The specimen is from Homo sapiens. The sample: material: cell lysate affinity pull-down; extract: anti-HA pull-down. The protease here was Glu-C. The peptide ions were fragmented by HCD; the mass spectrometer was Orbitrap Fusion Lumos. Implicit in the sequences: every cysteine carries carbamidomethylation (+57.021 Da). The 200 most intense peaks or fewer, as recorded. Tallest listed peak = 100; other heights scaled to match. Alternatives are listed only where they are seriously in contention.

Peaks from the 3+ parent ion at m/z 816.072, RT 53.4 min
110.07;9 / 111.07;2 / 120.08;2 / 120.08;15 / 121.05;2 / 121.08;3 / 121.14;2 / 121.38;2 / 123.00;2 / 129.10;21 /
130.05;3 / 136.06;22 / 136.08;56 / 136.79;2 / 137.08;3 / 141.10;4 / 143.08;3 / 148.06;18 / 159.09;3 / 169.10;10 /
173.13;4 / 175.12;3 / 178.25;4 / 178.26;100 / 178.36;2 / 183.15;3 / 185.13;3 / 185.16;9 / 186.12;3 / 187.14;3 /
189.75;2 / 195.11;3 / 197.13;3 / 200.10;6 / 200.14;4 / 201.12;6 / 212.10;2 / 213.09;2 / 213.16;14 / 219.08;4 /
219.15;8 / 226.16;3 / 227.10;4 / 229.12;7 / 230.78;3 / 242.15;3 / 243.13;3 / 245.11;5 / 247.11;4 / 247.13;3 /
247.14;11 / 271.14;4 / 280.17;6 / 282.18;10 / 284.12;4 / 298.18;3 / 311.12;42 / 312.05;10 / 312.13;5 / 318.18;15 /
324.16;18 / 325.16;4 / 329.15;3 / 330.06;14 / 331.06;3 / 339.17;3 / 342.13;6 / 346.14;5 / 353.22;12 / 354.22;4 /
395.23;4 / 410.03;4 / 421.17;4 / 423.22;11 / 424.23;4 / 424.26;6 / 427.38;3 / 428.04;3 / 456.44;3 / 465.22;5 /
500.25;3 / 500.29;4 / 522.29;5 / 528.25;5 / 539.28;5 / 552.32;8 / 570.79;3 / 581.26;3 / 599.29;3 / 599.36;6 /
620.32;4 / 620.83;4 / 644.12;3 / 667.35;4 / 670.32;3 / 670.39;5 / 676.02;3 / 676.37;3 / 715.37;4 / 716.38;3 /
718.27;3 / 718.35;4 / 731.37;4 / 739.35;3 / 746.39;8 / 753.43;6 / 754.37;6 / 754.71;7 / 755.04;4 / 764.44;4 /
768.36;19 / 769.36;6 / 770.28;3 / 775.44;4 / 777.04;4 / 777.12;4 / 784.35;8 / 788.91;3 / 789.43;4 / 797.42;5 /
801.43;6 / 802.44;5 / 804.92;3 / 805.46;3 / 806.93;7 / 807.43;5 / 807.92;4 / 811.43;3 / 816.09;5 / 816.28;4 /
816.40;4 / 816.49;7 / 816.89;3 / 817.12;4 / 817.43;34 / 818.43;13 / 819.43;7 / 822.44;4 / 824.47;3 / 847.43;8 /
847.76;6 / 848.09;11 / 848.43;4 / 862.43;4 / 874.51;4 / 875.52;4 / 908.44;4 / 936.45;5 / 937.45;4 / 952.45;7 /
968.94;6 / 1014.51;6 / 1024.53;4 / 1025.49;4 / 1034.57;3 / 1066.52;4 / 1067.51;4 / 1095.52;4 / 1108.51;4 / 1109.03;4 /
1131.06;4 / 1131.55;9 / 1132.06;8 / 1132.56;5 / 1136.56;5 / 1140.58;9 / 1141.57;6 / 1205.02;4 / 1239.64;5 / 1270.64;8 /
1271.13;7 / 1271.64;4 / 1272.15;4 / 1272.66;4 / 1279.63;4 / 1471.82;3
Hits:
1. FVAM(ox)PALAPPEVVMDPALAAQYE [almost certain, 99%]
PTMs: oxidation on M4
Molecular formula: C112H172N24O33S2
Monoisotopic mass: 2445.1960 Da
From protein: GTP-binding nuclear protein Ran (RAN, P62826)
Location: 176-198
Organism: Homo sapiens
Precursor neutral mass: 2445.194 Da
What each peak is: 120.08 -> imm. F | 121.08 -> imm. F isotope | 130.05 -> y1-H2O+ | 136.08 -> imm. Y | 137.08 -> imm. Y isotope | 148.06 -> y1+ | 219.15 -> a2+ | 247.14 -> b2+ | 271.14 -> internal AAQ | 282.18 -> internal PAL | 284.12 -> internal DPA | 311.12 -> y2+ | 312.13 -> y2+ isotope | 318.18 -> b3+ | 324.16 -> internal PPE | 325.16 -> internal PPE isotope | 346.14 -> internal VMD | 353.22 -> internal PALA | 354.22 -> internal PALA isotope | 421.17 -> y3-H2O+ | 423.22 -> internal PPEV | 424.23 -> internal PPEV isotope | 424.26 -> internal PALAA | 465.22 -> b4+ | 522.29 -> internal PPEVV | 552.32 -> internal PALAAQ | 581.26 -> y5+ | 746.39 -> b7+ | 753.43 -> b8-CH4SO+ | 862.43 -> y8+ | 1140.58 -> b11+ | 1141.57 -> b11+ isotope | 1239.64 -> b12+